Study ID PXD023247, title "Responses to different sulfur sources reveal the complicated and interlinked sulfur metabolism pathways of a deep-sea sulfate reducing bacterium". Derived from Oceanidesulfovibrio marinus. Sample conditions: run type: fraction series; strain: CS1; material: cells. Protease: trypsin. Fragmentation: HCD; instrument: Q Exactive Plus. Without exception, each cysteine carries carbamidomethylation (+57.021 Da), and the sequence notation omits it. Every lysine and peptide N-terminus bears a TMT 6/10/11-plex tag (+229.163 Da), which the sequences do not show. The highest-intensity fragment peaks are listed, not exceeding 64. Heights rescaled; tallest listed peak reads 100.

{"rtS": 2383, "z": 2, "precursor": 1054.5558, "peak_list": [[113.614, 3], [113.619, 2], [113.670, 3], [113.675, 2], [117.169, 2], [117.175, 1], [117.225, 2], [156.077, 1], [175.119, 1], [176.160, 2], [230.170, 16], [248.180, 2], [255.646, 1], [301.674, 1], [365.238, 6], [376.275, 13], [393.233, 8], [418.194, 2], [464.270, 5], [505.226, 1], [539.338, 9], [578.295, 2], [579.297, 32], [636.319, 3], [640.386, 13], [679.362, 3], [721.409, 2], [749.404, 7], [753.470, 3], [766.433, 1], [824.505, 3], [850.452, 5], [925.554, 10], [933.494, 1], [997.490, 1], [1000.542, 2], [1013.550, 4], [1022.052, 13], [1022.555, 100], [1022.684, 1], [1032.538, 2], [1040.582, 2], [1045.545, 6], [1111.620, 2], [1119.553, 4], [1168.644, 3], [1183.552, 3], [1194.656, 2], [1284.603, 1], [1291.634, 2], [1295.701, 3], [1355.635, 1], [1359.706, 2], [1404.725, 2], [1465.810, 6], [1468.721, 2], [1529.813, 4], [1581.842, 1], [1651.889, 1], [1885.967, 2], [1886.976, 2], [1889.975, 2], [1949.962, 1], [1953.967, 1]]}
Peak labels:
1022.555 precursor-CH4SO^2
579.297 b3
230.170 intact tag
376.275 y1
640.386 y3
925.554 y6
539.338 y2
393.233 b1
749.404 b5
1465.810 y12-CH4SO
1045.545 precursor-H2O^2
365.238 a1
464.270 b2
850.452 b6
1529.813 y12
1119.553 b9-CH4SO
636.319 b4
753.470 y4
1183.552 b9
824.505 y5
1295.701 y10-CH4SO
1404.725 b12-CH4SO
1111.620 y8
1040.582 y7
721.409 a5
1468.721 b12
1194.656 y9-CH4SO
1291.634 b11-CH4SO
1359.706 y10
997.490 b7
1355.635 b11
1284.603 b10
933.494 b7-CH4SO
Possible sequences: {"YADGLTM[Oxidation]ADTAITYK": "very strong, 99%"}
Matched intensity: 81%
Bonds covered: 14 of 14
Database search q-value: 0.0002
Source protein: Glutamine synthetase (DQK91_03950, A0A6P1ZJN8)
Order taken from the database: none